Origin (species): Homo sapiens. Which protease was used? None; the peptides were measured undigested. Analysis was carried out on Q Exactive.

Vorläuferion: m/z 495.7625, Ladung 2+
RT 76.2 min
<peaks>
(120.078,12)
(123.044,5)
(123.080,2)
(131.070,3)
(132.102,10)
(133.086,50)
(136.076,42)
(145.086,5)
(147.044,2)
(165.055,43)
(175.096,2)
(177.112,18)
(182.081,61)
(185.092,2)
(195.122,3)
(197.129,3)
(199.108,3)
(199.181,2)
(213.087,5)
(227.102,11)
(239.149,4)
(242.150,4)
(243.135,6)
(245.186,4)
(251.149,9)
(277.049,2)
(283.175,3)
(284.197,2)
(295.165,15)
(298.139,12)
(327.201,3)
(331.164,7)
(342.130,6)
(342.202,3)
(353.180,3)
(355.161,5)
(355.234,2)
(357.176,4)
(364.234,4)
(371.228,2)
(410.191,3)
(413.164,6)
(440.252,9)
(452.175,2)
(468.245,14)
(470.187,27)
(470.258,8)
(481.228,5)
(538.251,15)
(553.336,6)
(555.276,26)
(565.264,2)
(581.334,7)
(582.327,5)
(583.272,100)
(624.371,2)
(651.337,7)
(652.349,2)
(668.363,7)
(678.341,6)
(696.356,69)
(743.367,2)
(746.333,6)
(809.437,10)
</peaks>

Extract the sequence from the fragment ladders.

Precursor (2+) at m/z 495.7625: neutral mass 989.510 Da.

b ions, from the N-terminus, starting at a proton (1.007):
b2 213.087: +212.080 = possibly D + P (order not shown)
b3 342.130: +129.043 = E
b4 413.164: +71.034 = A
b5 470.187: +57.023 = G
b6 583.272: +113.085 = L/I
b7 696.356: +113.084 = L/I
b8 809.437: +113.081 = L/I
MH+ minus water minus the last b ion: 163.07 = Y

So far the sequence reads (212.080 Da)EAGLLLY, with masses in place of the unread parts. Each L may be isoleucine.

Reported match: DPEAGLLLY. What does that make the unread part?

- DP: calculated 212.080, observed 212.080
Whole peptide: calculated 989.507 Da, measured 989.510.

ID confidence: 99%
Fragment assignments: 136.076: Y immonium | 182.081: y1 | 185.092: a2 | 199.108: internal-PE-CO | 213.087: b2 | 227.102: internal-PE | 242.150: internal-AGL | 284.197: internal-GLL | 295.165: y2 | 298.139: internal-PEA | 342.130: b3 | 355.161: internal-PEAG | 355.234: internal-AGLL | 413.164: b4 | 452.175: b5-H2O | 468.245: internal-PEAGL | 470.187: b5 | 555.276: a6 | 565.264: b6-H2O | 583.272: b6 | 668.363: a7 | 678.341: b7-H2O | 696.356: b7 | 809.437: b8